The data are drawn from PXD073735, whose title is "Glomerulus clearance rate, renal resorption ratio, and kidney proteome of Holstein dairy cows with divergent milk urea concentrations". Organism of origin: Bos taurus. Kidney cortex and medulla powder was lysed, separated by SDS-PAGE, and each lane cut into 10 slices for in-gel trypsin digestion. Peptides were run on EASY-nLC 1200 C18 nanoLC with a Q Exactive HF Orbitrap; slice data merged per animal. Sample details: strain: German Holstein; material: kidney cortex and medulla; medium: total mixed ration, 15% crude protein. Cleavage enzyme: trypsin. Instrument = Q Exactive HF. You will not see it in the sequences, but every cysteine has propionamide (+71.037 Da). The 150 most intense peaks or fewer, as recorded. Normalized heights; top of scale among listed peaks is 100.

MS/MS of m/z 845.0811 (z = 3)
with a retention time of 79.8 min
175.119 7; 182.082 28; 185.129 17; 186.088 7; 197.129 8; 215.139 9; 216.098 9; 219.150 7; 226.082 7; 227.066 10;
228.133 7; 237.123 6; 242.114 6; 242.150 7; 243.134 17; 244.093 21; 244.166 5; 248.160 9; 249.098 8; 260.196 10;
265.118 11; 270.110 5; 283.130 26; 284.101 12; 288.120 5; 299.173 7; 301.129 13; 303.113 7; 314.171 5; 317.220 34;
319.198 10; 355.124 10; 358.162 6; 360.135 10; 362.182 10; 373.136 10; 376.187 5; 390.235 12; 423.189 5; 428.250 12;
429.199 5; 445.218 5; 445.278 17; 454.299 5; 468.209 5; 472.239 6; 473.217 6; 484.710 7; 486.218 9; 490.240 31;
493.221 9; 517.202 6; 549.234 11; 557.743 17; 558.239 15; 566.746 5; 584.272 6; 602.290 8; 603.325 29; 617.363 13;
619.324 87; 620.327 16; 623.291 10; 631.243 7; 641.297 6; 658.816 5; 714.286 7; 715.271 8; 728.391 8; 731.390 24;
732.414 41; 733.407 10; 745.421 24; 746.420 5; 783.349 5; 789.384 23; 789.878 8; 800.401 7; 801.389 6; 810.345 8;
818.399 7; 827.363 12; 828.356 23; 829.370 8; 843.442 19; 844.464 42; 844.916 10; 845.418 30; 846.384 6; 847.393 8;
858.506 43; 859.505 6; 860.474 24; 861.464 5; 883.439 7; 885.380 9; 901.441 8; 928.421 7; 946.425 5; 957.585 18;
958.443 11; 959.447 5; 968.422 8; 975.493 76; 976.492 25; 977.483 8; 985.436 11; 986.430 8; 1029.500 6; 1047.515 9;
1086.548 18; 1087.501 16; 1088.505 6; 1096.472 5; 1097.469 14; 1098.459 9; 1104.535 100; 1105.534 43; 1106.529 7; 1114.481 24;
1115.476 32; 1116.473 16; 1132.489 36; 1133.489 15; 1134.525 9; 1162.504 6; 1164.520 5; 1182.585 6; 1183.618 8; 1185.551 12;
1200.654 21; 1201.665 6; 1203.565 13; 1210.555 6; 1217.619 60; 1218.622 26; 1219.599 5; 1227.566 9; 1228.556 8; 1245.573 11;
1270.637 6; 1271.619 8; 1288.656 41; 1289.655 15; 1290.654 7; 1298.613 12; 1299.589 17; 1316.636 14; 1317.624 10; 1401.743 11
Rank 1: WNTDNTLGTEIAIEDQICQGLK - 99%
Modified residues: only the fixed ones
Elemental formula: C108H173N29O39S
Mass error: +1.9 ppm
Share of listed intensity explained: 56%
Bond coverage: 14 of 21
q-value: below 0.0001
Protein: Non-selective voltage-gated ion channel VDAC2 (VDAC2, P68002)
Species: Bos taurus
Measured neutral mass: 2532.221 Da
Fragment assignments:
1104.535 y9
619.324 y5
975.493 y8
1217.619 y10
1105.534 y9 M+1
1288.656 y11
732.414 y6
1132.489 b10
317.220 y3
1115.476 b10-H2O M+1
1218.622 y10 M+1
976.492 y8 M+1
860.474 y7
1114.481 b10-H2O
828.356 b7-NH3
244.093 int. DQ
843.442 y7-NH3
185.129 int. IA
1299.589 b12-NH3
445.278 y4
243.134 int. EI
1116.473 b10-H2O M+2
1087.501 y9-NH3
620.327 y5 M+1
1289.655 y11 M+1
1133.489 b10 M+1
301.129 b2
1298.613 b12-H2O
827.363 b7-H2O
284.101 b2-NH3
428.250 y4-NH3
985.436 b9-H2O
1401.743 y12
1245.573 b11
360.135 int. CQG
373.136 int. EDQ
355.124 int. EDQ-H2O
260.196 y2
885.380 b8-NH3
215.139 int. TL
486.218 int. IEDQ
1227.566 b11-H2O
216.098 int. NT
602.290 y5-NH3
715.271 b6-NH3
197.129 int. TL-H2O
1271.619 y11-NH3
631.243 b5
714.286 b6-H2O
303.113 int. CQ
1106.529 y9 M+2
186.088 int. QG
242.150 int. QI
1290.654 y11 M+2
299.173 int. QGL
1088.505 y9-NH3 M+1
358.162 int. IED
1270.637 y11-H2O
473.217 int. ICQG
517.202 b4
270.110 int. GTE-H2O
314.171 int. EIA
288.120 int. GTE
429.199 int. AIED